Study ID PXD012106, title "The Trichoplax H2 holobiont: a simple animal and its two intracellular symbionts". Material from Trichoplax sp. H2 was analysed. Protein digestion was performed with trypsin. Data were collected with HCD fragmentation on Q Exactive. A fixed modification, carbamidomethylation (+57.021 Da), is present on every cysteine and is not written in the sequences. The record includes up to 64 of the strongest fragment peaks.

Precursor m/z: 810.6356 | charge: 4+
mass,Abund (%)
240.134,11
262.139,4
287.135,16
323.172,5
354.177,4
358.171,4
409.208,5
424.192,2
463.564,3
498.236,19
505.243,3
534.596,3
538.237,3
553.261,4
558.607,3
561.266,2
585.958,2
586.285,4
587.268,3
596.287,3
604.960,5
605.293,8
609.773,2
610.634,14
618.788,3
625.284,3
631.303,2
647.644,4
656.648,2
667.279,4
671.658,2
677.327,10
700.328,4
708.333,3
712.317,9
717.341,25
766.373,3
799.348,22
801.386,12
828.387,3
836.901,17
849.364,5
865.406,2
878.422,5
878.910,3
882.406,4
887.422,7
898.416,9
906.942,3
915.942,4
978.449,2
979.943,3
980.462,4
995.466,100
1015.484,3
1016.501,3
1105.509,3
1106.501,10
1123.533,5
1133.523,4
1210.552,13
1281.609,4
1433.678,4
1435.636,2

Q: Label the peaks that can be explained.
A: 262.139 -> y2; 409.208 -> y3; 625.284 -> y5; 712.317 -> y6; 799.348 -> y7; 898.416 -> y8; 995.466 -> y9; 498.236 -> y9^2; 1123.533 -> y10; 1210.552 -> y11; 1281.609 -> y12; 424.192 -> b4; 538.237 -> b5; 667.279 -> b6; 882.406 -> b8; 561.266 -> b11^2; 1433.678 -> b14; 717.341 -> b14^2; 801.386 -> b16^2; 534.596 -> b16^3; 836.901 -> b17^2; 887.422 -> b18^2; 915.942 -> b19^2; 1015.484 -> b21^2; 677.327 -> b21^3; 978.449 -> y9-NH3; 1105.509 -> y10-H2O; 1106.501 -> y10-NH3; 553.261 -> y10-H2O^2; 609.773 -> b12-NH3^2; 708.333 -> b14-H2O^2; 828.387 -> b17-NH3^2; 878.422 -> b18-H2O^2; 878.910 -> b18-NH3^2; 906.942 -> b19-H2O^2; 240.134 -> internal PAA; 287.135 -> internal TGQ; 354.177 -> internal PAAN; 358.171 -> internal ATGQ; 587.268 -> internal PVSSSE

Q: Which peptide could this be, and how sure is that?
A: {"ATHNNESKPAANPTPAATGQASQPVSSSEFDK": "near certain"}

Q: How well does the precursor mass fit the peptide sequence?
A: Computed m/z 810.6354, giving +0.2 ppm error.

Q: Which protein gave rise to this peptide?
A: VHS domain-containing protein (TRIADDRAFT_63602, B3RMS9, Trichoplax adhaerens), residues 525 to 556.

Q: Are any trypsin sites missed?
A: Missed cleavages: none.